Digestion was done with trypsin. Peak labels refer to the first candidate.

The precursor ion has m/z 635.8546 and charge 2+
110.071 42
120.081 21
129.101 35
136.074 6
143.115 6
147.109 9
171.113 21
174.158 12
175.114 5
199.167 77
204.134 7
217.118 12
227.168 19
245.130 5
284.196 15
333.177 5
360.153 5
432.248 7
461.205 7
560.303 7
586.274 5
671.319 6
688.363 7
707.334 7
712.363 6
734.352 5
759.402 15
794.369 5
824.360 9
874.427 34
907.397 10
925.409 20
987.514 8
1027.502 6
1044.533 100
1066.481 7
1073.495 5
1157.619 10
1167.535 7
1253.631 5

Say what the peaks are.
204.134	y2 +GK
333.177	y3 +E
432.248	y4 +V
560.303	y5 +Q
688.363	y6 +Q
759.402	y7 +A
874.427	y8 +D
987.514	y9 +L
1044.533	y10 +G
1157.619	y11 +I
284.196	b3 +IIG
129.101	y1-H2O
1027.502	y10-NH3

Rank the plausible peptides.
IIGLDAQQVEGK (confidence 99%)

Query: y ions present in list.
y2, y3, y4, y5, y6, y7, y8, y9, y10 and y11.